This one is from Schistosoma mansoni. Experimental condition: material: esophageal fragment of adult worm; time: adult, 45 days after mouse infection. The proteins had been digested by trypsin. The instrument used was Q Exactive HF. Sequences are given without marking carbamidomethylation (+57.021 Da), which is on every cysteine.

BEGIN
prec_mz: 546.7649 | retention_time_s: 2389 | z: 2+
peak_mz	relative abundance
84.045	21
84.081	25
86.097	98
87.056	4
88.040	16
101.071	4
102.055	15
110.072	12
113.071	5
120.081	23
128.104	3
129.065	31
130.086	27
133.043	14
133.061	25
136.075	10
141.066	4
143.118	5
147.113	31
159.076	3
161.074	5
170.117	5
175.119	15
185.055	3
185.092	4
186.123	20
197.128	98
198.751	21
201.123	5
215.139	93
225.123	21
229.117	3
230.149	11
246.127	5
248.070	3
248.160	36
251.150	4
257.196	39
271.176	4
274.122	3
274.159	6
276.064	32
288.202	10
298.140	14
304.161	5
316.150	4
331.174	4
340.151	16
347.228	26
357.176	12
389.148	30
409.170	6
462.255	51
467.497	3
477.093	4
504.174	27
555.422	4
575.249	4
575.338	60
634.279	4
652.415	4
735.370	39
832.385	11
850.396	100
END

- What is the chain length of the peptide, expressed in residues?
  9 residues.

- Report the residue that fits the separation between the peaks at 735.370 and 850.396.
  With a residue mass of 115.027, aspartate (D) matches the gap of 115.026.

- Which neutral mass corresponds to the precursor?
  Take the m/z, subtract 1.00728, multiply what remains by 2, and you get 1091.515 Da.

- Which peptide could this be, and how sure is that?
  EIDCLDVTK
Estimated confidence: 99%
Alternative assignments: nothing close

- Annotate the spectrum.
  * 147.113 = y1
* 248.160 = y2
* 347.228 = y3
* 462.255 = y4
* 575.338 = y5
* 735.370 = y6
* 850.396 = y7
* 130.086 = y1-NH3
* 230.149 = y2-H2O
* 832.385 = y7-H2O
* 225.123 = b2-H2O
* 340.151 = b3-H2O
* 102.055 = a1
* 215.139 = a2
* 201.123 = int. VT
* 229.117 = int. ID
* 246.127 = int. CL-CO
* 248.070 = int. DC-CO
* 274.122 = int. CL
* 276.064 = int. DC
* 298.140 = int. DVT-H2O
* 316.150 = int. DVT
* 389.148 = int. IDC
* 504.174 = int. DCLD
* 84.045 = E-H2O immonium
* 84.081 = K-NH3 immonium
* 86.097 = L/I immonium
* 88.040 = D immonium
* 133.043 = C(cam) immonium

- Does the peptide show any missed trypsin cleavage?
  No missed cleavages.

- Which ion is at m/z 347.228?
  m/z 347.228 is identified as y3, representing the last 3 residues (VTK), charge 1+.

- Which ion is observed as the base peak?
  m/z 850.396 represents y7, namely the last 7 residues (DCLDVTK), charge 1+.